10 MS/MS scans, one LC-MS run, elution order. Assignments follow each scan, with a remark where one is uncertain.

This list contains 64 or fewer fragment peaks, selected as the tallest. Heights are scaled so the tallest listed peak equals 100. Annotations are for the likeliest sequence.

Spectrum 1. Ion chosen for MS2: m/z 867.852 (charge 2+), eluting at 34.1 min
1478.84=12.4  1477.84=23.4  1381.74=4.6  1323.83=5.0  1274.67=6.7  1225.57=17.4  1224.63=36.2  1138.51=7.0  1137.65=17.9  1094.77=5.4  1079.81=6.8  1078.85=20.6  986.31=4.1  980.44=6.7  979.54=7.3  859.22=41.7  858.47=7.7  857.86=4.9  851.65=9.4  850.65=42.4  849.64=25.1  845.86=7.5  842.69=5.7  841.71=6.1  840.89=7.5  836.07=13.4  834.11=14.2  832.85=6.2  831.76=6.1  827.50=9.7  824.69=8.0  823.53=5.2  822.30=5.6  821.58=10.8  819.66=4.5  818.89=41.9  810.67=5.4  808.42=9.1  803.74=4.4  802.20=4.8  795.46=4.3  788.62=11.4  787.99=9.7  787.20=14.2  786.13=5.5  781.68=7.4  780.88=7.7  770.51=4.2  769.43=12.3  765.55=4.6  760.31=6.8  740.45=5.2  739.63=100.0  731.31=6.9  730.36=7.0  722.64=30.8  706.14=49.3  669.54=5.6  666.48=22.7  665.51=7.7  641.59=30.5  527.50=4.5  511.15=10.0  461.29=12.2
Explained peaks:
461.29	y4
511.15	b5
739.63	y14^2+
859.22	prec-H2O^2+
979.54	y8
1137.65	y10
1138.51	y10 isotope
1224.63	y11
1225.57	y11 isotope
1274.67	b12
1323.83	y12
1477.84	y14
1478.84	y14 isotope
Peptide: C[Carbamidomethyl]PPGVSGTNC[Carbamidomethyl]EDGC[Carbamidomethyl]PK
Chance of being right: 90%
Bonds covered: 6 of 15

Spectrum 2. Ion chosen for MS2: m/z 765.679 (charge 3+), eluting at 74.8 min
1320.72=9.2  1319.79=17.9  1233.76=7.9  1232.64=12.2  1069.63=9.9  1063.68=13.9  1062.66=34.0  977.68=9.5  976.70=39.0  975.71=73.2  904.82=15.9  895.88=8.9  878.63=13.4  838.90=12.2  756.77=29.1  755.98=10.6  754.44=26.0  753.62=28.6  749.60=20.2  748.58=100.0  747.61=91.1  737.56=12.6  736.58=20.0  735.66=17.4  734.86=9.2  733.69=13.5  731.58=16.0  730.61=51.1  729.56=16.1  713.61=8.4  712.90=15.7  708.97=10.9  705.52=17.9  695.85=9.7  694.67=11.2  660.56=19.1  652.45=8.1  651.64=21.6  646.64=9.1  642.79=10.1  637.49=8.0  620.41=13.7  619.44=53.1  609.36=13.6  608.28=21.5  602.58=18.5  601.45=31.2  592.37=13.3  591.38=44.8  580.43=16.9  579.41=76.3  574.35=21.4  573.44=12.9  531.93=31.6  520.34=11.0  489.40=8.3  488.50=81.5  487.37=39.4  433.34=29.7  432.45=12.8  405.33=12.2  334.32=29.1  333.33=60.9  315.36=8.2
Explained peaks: no assignments
Peptide: not identified

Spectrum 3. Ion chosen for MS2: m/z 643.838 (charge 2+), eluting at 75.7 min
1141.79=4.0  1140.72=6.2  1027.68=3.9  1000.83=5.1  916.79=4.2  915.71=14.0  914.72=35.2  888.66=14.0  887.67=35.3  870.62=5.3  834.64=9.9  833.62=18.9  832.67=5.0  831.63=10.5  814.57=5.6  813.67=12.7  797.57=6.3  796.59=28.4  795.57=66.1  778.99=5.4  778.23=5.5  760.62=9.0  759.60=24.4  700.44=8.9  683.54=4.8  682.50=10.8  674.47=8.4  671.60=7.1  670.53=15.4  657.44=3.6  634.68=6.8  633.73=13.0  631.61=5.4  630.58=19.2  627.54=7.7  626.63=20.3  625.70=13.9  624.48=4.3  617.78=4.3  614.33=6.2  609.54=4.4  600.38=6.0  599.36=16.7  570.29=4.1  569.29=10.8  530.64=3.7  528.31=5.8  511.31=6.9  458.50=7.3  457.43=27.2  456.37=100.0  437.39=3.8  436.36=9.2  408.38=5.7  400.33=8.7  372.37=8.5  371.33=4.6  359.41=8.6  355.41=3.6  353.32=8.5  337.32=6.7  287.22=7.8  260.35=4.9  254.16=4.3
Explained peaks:
260.35	y2
287.22	b3
359.41	y3
372.37	a4
400.33	b4
511.31	b5-NH3
528.31	b5
630.58	y6
631.61	y6 isotope
657.44	b6
759.60	y7
760.62	y7 isotope
870.62	y8-NH3
887.67	y8
888.66	y8 isotope
1000.83	y9
1027.68	b10
1140.72	b11
1141.79	b11 isotope
Peptide: DGNIQEGDVVLK
Chance of being right: 70%

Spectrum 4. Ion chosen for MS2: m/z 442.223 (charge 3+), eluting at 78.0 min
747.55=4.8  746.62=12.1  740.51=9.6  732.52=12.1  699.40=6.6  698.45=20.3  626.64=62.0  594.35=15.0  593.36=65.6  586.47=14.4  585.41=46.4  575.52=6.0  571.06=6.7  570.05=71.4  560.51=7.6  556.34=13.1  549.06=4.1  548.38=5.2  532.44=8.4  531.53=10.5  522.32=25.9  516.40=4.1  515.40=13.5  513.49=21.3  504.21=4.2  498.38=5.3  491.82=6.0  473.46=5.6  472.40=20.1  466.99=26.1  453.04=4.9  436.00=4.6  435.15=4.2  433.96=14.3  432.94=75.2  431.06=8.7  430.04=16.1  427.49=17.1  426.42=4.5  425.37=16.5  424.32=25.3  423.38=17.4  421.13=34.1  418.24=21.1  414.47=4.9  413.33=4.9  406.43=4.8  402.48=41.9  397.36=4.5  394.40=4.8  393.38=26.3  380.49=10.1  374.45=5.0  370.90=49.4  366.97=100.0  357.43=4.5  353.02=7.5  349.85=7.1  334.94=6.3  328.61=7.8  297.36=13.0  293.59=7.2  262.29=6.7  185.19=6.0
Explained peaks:
262.29	y2
297.36	y5^2+
366.97	b6^2+
370.90	y6^2+
393.38	y3 or b7-H2O^2+
402.48	b7^2+
427.49	y7^2+
466.99	b8^2+
472.40	b4
473.46	b4 isotope
522.32	y4
585.41	b5
586.47	b5 isotope
593.36	y5
594.35	y5 isotope
732.52	b6
740.51	y6
Peptide: RMALLM[Oxidation]AEMSR
Chance of being right: 99%
Bonds covered: 6 of 10

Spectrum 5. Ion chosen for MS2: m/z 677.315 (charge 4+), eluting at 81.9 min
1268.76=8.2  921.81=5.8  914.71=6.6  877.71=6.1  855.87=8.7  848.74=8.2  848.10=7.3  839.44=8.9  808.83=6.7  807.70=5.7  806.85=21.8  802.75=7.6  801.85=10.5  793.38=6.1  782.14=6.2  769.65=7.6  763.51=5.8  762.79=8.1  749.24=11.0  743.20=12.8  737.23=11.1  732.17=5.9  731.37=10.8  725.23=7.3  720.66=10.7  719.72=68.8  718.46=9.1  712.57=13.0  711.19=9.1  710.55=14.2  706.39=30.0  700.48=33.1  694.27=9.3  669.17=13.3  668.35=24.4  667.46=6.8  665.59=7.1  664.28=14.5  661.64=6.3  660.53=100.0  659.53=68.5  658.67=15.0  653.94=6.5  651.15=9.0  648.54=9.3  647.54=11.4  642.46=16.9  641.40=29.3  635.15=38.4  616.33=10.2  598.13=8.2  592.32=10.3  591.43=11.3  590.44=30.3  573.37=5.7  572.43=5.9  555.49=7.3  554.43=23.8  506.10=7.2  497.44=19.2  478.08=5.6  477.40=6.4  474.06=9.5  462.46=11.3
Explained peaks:
497.44	b5
554.43	b6
555.49	b6 isotope
590.44	b13^2+
641.40	b7
762.79	b16^2+
848.74	y18^2+
Peptide: [Gln->pyro-Glu]-QQSLGGSESPGPAPC[Carbamidomethyl]SPGLSASPASSPGR
Chance of being right: 45%
Other candidates: SRGSPSSYNSSSSSPRYTSDLEQAR (prob. 5%)
More than one sequence is compatible with the scan.

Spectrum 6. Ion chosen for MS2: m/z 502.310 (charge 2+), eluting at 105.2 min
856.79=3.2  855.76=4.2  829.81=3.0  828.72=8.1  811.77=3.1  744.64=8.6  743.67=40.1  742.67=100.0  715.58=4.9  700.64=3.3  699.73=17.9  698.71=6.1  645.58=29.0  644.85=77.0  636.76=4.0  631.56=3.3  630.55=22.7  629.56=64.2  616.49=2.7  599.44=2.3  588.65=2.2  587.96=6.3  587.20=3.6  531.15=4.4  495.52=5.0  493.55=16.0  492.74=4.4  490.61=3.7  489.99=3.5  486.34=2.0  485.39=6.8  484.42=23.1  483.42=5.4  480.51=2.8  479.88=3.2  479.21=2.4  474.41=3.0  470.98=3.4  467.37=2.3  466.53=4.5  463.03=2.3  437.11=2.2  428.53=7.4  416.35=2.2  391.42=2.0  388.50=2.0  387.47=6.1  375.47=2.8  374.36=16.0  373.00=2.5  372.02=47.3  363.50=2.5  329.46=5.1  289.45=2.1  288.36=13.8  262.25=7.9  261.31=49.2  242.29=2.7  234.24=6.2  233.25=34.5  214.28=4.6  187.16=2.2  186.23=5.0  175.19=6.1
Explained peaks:
175.19	y1
233.25	a2
261.31	b2
288.36	y2
374.36	b3
493.55	prec-H2O^2+
629.56	b5
630.55	y5
631.56	y5 isotope
743.67	y6
744.64	y6 isotope
Peptide: M[Oxidation]LIVRSLR
Chance of being right: 80%
Other candidates: FLIQNVLR picked at isotope +1 (prob. 10%)
More than one sequence is compatible with the scan.

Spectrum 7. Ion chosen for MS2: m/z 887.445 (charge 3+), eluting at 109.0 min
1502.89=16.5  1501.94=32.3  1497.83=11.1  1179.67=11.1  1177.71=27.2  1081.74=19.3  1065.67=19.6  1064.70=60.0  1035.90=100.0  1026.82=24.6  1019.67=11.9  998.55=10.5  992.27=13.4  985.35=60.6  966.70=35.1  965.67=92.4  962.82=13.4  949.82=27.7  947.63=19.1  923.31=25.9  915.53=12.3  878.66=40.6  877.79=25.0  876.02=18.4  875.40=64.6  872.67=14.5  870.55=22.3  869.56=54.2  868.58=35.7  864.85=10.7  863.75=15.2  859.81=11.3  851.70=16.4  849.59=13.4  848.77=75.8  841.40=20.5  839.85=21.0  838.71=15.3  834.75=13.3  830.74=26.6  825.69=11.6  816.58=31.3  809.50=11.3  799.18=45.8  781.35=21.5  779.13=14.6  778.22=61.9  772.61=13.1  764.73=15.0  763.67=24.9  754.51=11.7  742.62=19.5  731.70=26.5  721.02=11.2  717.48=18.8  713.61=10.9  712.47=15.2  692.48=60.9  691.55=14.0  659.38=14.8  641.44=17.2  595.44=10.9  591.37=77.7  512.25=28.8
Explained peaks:
591.37	y5
692.48	y6
742.62	b14^2+
763.67	y7
764.73	y7 isotope
799.18	b15^2+
816.58	b8
839.85	b16-H2O^2+
848.77	b16^2+
878.66	y8
923.31	y17^2+
947.63	y9-H2O
949.82	b18^2+
965.67	y9
966.70	y9 isotope
985.35	b19^2+
1026.82	b20-H2O^2+
1035.90	b20^2+
1064.70	y10
1065.67	y10 isotope
1177.71	y11
Peptide: VKASTEAEPEVDNLLVSDATPDGFR
Chance of being right: 90%
Bonds covered: 8 of 24

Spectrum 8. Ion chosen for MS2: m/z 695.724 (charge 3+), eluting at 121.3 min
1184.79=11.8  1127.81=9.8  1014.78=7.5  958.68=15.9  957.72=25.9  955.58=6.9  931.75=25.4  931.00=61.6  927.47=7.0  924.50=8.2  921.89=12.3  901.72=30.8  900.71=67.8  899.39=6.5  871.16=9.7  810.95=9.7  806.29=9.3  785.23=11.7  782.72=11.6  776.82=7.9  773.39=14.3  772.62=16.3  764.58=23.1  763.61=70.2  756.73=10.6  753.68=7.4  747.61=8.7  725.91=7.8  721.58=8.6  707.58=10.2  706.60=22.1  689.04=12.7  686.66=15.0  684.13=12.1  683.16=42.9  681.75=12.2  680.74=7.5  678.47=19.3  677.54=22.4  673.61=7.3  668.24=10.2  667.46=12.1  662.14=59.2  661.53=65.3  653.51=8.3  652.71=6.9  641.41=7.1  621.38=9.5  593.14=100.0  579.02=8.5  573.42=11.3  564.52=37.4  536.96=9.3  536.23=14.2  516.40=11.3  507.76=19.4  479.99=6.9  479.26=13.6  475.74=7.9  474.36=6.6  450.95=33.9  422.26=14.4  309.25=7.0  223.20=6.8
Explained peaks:
450.95	y7^2+
507.76	y9^2+
564.52	y10^2+
593.14	b11^2+
621.38	y11^2+
641.41	y5-H2O
772.62	y6
782.72	y14-H2O^2+
900.71	y7
901.72	y7 isotope
957.72	y8
1014.78	y9
1127.81	y10
Peptide: VFQEALRNIGGQIQEKVR
Chance of being right: 90%
Bonds covered: 6 of 17

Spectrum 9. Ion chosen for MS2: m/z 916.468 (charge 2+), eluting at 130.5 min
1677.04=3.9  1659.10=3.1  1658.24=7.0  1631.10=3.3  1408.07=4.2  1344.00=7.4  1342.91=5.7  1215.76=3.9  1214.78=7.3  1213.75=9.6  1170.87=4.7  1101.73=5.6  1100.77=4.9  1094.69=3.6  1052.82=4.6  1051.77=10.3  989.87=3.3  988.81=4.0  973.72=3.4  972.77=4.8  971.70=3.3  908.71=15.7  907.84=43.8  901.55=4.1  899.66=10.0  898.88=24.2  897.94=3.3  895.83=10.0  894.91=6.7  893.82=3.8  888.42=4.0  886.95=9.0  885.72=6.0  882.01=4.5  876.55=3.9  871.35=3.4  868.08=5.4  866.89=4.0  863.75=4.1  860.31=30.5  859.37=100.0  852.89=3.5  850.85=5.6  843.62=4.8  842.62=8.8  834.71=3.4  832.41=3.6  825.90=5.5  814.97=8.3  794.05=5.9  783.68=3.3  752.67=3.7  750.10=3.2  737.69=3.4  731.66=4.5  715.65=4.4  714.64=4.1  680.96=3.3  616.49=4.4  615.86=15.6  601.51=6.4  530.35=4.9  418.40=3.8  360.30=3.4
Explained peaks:
360.30	b3
418.40	y3
530.35	y4-NH3
601.51	y5-NH3
615.86	y10^2+
714.64	y6-NH3
715.65	b6
731.66	y6
842.62	y7-NH3
843.62	y7-NH3 isotope
859.37	y14^2+ or y7
907.84	prec-H2O^2+
971.70	y8-NH3
988.81	y8
1100.77	y9-NH3
1101.73	b9
1213.75	y10-NH3
1342.91	y11-NH3
Peptide: DMLLELEEQLAESRR
Chance of being right: 99%
Bonds covered: 6 of 14

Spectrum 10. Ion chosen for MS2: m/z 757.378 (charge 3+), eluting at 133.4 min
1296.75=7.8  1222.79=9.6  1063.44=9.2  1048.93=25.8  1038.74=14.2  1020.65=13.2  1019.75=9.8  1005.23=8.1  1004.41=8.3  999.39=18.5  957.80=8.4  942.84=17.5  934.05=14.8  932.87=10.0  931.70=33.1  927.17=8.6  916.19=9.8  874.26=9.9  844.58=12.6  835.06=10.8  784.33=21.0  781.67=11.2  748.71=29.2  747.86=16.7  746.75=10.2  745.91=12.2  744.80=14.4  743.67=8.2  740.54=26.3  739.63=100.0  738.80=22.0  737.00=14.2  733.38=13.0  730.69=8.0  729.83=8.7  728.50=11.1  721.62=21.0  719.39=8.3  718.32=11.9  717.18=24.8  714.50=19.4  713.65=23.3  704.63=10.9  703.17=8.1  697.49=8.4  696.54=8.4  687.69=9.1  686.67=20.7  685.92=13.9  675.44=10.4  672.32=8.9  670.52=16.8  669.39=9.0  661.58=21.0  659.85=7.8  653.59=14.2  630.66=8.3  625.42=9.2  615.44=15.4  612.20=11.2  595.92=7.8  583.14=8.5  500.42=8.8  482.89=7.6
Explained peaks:
500.42	y4
615.44	y5
653.59	b5
670.52	b12^2+
686.67	y6
687.69	y6 isotope
739.63	y7-H2O
740.54	y7-H2O isotope
781.67	b6
844.58	y8
931.70	y9
932.87	y9 isotope
942.84	b18^2+
999.39	b19^2+
1020.65	b9-H2O
1038.74	b9
1048.93	b20^2+
Peptide: YVC[Carbamidomethyl]MVQTGVDSVSSAADLIVR
Chance of being right: 90%
Bonds covered: 11 of 20

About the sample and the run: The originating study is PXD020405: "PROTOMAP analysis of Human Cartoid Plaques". Sample source (organism): Homo sapiens. Experimental condition: material: carotid atherosclerotic plaque tissue; clinical group: carotid atherosclerosis; method: SDS-PAGE in-gel tryptic digest, label-free LC-MS/MS; fraction: gel band 3. Peptides were produced with trypsin as the protease. Fragmentation was done with CID. Fragment tolerance: 0.5 m/z.